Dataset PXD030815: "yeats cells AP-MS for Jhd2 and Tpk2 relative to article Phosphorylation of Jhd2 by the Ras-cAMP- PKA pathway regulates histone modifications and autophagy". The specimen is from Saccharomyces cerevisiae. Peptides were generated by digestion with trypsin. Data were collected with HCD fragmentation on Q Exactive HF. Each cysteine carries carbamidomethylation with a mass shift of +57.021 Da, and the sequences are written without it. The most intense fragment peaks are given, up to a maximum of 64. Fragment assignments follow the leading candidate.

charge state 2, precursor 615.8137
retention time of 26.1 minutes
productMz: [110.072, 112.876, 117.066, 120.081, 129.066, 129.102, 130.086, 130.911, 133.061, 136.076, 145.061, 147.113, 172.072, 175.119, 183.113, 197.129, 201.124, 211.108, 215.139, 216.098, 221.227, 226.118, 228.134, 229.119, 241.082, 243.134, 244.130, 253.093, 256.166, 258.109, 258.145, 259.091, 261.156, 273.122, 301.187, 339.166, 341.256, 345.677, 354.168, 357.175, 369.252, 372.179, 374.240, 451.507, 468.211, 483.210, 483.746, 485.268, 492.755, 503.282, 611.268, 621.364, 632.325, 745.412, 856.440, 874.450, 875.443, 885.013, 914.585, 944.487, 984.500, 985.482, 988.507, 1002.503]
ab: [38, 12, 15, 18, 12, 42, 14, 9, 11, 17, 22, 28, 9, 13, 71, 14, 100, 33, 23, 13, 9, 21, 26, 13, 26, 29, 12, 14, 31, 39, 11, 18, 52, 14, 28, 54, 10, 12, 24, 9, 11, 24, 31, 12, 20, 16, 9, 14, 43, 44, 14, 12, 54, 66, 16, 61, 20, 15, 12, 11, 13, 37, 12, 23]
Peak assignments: {"147.113": "y1", "261.156": "y2", "374.240": "y3", "503.282": "y4", "632.325": "y5", "745.412": "y6", "874.450": "y7", "1002.503": "y8", "229.119": "b2", "357.175": "b3", "129.102": "y1-18", "130.086": "y1-17", "244.130": "y2-17", "485.268": "y4-18", "856.440": "y7-18", "984.500": "y8-18", "985.482": "y8-17", "492.755": "y8-18^2", "211.108": "b2-18", "339.166": "b3-18", "468.211": "b4-18", "201.124": "a2", "215.139": "internal EL-28", "228.134": "internal VQ", "241.082": "internal EE-18", "243.134": "internal EL", "258.109": "internal QE", "259.091": "internal EE", "354.168": "internal ELE-18", "372.179": "internal ELE"}
Peptide candidates:
- EVQELEELNK (0.50)
- EVQEIEELNK (0.50)
The I/L forms fit the peaks equally well.